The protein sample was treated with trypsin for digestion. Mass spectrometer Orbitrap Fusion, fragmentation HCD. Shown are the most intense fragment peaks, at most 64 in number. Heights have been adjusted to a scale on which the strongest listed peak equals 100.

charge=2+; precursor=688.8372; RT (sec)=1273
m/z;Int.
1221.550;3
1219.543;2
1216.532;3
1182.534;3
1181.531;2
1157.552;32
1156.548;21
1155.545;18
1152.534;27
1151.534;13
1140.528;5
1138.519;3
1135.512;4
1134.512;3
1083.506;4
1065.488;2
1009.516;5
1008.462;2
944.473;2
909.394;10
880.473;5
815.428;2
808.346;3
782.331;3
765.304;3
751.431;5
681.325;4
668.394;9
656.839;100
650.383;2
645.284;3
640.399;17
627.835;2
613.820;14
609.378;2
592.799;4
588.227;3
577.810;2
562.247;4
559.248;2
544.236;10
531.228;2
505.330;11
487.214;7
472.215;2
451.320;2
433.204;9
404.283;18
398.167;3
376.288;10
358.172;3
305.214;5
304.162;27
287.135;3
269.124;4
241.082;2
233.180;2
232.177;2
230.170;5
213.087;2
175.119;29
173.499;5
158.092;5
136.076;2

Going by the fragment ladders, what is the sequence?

The precursor at m/z 688.8372 with charge 2+ has a neutral mass of 1375.660 Da.

y ions in order from the C-terminus, measured from water plus a proton (19.018):
y1 175.119: +156.101 = R
y2 304.162: +129.043 = E
y3 433.204: +129.042 = E
y4 562.247: +129.043 = E
Gap from the last y ion to MH+: 814.42 = a gap (residues unknown)

Here is the b series, read from the N-terminus and starting from a proton (1.007):
b1 404.283: +403.276 = V with the terminal +304.21
b2 505.330: +101.047 = T
b3 668.394: +163.064 = Y
b4 815.428: +147.034 = M(+15.99)
b5 944.473: +129.045 = E
Remaining mass between the last b ion and MH+ - H2O: 414.18 = a gap (residues unknown)

Match: [TMTpro]-VTYM[Oxidation]EEER, calculated mass 1375.661 Da.

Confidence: 0.99
Assigned peaks: Imm-Y = 136.076 | y1-NH3 = 158.092 | y1 = 175.119 | y2-NH3 = 287.135 | y2 = 304.162 | intact tag = 305.214 | a1 = 376.288 | b1 = 404.283 | y3 = 433.204 | b2 = 505.330 | y4-H2O = 544.236 | y4 = 562.247 | a3 = 640.399 | y5-CH4SO = 645.284 | b3-H2O = 650.383 | parent-CH4SO++ = 656.839 | b3 = 668.394 | b4-CH4SO = 751.431 | y6-CH4SO = 808.346 | b4 = 815.428 | b5-CH4SO = 880.473 | y7-CH4SO = 909.394 | b5 = 944.473 | b6-CH4SO = 1009.516